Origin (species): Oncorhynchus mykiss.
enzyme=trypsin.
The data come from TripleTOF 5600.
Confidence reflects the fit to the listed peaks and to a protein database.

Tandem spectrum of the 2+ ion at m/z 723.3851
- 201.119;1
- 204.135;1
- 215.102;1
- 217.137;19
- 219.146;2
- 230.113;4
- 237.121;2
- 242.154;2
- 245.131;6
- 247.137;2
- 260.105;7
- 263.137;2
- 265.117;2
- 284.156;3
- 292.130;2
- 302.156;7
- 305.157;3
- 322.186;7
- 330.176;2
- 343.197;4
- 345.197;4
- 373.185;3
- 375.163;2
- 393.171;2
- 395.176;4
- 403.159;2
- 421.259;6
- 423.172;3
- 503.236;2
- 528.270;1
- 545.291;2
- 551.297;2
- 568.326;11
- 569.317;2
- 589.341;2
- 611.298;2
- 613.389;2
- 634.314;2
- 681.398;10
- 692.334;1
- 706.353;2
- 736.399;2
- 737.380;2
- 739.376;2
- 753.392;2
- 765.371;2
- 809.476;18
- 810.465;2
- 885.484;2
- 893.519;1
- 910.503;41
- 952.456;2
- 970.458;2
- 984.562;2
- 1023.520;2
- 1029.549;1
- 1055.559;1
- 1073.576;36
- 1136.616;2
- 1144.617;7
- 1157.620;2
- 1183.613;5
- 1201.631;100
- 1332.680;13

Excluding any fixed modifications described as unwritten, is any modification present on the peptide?
No, none.

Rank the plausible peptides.
IMGAYTQLFVFR
ID confidence: secure
Alternatives: none

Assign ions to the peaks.
217.137 → a2
230.113 → internal TQ
237.121 → internal YT-CO
245.131 → b2
260.105 → internal MGA
265.117 → internal YT
292.130 → internal GAY
302.156 → b3
305.157 → y2-NH3
322.186 → y2
343.197 → internal TQL
345.197 → a4
373.185 → b4
421.259 → y3
423.172 → internal MGAY
551.297 → y4-NH3
568.326 → y4
681.398 → y5
765.371 → b7
809.476 → y6
910.503 → y7
1055.559 → y8-H2O
1073.576 → y8
1144.617 → y9
1183.613 → y10-H2O
1201.631 → y10
1332.680 → y11